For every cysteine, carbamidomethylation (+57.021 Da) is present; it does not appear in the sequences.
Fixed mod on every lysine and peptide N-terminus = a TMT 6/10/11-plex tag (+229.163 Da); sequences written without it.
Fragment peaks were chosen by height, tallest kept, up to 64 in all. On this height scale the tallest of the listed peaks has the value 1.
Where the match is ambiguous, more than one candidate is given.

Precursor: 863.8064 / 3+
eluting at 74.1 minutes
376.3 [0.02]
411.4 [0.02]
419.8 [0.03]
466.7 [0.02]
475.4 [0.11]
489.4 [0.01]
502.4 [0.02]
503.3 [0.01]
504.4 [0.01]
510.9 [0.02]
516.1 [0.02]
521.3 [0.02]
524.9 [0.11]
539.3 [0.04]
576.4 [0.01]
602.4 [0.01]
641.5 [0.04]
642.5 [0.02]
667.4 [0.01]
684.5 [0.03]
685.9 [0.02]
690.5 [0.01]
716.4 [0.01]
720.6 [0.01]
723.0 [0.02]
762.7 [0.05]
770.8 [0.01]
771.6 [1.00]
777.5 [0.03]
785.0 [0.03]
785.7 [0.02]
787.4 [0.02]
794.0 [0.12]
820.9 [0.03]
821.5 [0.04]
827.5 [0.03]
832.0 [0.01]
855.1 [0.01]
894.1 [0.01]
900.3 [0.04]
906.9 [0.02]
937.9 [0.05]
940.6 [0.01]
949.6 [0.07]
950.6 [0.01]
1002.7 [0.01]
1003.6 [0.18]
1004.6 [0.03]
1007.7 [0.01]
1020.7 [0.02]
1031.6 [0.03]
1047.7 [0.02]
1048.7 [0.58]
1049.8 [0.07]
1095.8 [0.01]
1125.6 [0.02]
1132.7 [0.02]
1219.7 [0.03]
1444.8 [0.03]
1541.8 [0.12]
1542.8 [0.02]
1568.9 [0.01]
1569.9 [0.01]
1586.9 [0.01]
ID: LLNNHQVPPQSEPESNSLK, almost certain
Mods: only the fixed ones
Monoisotopic mass: 2588.3964 Da
Precursor mass error: +0.4 ppm
Bond coverage: 9 of 18
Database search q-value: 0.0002
Precursor neutral mass: 2588.397 Da
Matched peaks:
- 771.6: y_12(2+)
- 1048.7: b_7
- 1003.6: y_7
- 1541.8: y_12
- 794.0: b_12(2+)
- 475.4: b_6(2+)
- 524.9: b_7(2+)
- 949.6: b_6
- 1049.8: b_7 13C
- 762.7: y_12-H2O(2+)
- 821.5: b_5
- 820.9: y_13(2+)
- 1004.6: y_7 13C
- 1219.7: y_9
- 785.0: b_12-H2O(2+)
- 684.5: b_4
- 1031.6: b_7-NH3
- 1444.8: y_11
- 777.5: y_5
- 502.4: y_7(2+)
- 1542.8: y_12 13C
- 1132.7: y_8
- 1020.7: a_7
- 685.9: b_10(2+)
- 950.6: b_6 13C
- 1586.9: b_12

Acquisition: Taxonomy: Homo sapiens. Sample conditions: run type: fraction series; strain: Jurkat; material: cells; health: T-cell acute lymphoblastic leukemia cell line; time: 4 hours; tmt channels: vehicle (DMSO) x3, ALV1 1 µM, ALV2 1 µM; fraction: 24. Proteolysis was carried out with trypsin. Fragmentation: CID; instrument: Orbitrap Fusion Lumos. The fragment scans are low resolution (about ±0.5 m/z).